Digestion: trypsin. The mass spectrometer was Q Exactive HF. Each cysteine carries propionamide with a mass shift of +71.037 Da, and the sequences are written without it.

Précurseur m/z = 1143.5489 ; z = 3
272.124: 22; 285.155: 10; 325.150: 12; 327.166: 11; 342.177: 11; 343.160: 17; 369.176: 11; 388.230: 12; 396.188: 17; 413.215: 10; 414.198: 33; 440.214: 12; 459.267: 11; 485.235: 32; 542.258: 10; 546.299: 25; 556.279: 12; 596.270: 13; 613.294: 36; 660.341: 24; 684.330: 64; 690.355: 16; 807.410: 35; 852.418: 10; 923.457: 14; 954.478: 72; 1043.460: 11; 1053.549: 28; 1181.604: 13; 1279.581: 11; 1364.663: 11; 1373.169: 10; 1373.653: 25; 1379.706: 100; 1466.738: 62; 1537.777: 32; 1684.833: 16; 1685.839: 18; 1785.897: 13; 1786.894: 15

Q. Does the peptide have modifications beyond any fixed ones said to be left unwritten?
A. Yep: oxidation on M16.

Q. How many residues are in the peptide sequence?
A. Length: 34 residues.

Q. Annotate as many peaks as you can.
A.
  388.230 y3
  459.267 y4
  546.299 y5
  660.341 y6
  807.410 y7
  954.478 y8
  1053.549 y9
  1181.604 y10
  1379.706 y12
  690.355 y12²⁺
  1466.738 y13
  1537.777 y14
  1684.833 y15
  1785.897 y16
  1373.169 y26²⁺
  272.124 b3
  343.160 b4
  414.198 b5
  485.235 b6
  613.294 b7
  684.330 b8
  852.418 b10
  923.457 b11
  325.150 b4-H2O
  396.188 b5-H2O
  596.270 b7-NH3
  285.155 internal ANV
  327.166 internal PTQ
  342.177 internal AAAQ
  1685.839 y15+i
  1786.894 y16+i

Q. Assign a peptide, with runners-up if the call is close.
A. AEAAAAQAPAAGPGQM[Oxidation]SFTFASPTQVFFNSANVR
Match probability: 0.85
Not ruled out: AEAAAAQAPAAGP[Oxidation]GQMSFTFASPTQVFFNSANVR (0.15)
The peaks do not settle the modification site.

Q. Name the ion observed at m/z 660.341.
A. m/z 660.341 is y6: the last 6 residues (NSANVR), charge 1+.

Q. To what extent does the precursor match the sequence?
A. Referenced to the computed m/z of 1143.5491, the error is -0.2 ppm.

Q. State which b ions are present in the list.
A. b3, b4, b5, b6, b7, b8, b10 and b11.